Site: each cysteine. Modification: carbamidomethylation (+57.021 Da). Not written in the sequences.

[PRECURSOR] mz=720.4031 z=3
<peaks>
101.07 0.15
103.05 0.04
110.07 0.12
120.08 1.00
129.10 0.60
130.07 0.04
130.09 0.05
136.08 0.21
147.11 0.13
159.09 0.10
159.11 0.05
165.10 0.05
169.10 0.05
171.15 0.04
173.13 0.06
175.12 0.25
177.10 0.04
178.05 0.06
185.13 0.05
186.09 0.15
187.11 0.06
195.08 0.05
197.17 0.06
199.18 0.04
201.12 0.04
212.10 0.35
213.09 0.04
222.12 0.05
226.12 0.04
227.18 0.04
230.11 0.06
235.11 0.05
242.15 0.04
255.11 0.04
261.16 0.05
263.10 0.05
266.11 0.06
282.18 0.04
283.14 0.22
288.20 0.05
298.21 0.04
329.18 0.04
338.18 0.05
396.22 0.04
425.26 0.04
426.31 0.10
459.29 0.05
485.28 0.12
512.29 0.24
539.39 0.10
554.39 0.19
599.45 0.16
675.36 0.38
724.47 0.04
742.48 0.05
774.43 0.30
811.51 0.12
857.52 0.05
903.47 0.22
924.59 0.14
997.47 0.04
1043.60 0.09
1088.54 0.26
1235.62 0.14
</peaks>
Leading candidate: KLALIGQSLFGQEVYSHLR
Certainty: 99%
Next best: none close
Modifications: none
Elemental formula: C99H159N27O27
Theoretical neutral mass: 2158.1899 Da
Precursor mass error: -1.1 ppm
Matched intensity: 58%
Backbone bonds with an ion: 13 of 18
Protein match: Mitochondrial 10-formyltetrahydrofolate dehydrogenase (ALDH1L2, Q3SY69)
Location: 24-42
Organism: Homo sapiens
Measured neutral mass: 2158.187 Da
Order not shown by the fragments: K1-L4, G6-Q7, G11-Q12
Assignments:
  175.12 y1
  288.20 y2
  425.26 y3
  512.29 y4
  675.36 y5
  338.18 y5 2+
  774.43 y6
  903.47 y7
  1088.54 y9
  1235.62 y10
  426.31 b4
  539.39 b5
  724.47 b7
  811.51 b8
  924.59 b9
  329.18 y5-H2O 2+
  173.13 int SL-CO
  185.13 int LA
  186.09 int GQ
  199.18 int LI-CO
  201.12 int SL
  227.18 int LI
  261.16 int LF
  298.21 int LAL
  101.07 imm. Q
  110.07 imm. H
  120.08 imm. F
  136.08 imm. Y

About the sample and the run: The sample originates from Homo sapiens. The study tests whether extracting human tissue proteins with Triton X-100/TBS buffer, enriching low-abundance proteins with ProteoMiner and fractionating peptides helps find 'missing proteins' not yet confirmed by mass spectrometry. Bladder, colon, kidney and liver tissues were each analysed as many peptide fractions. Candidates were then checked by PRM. Fragmentation by HCD.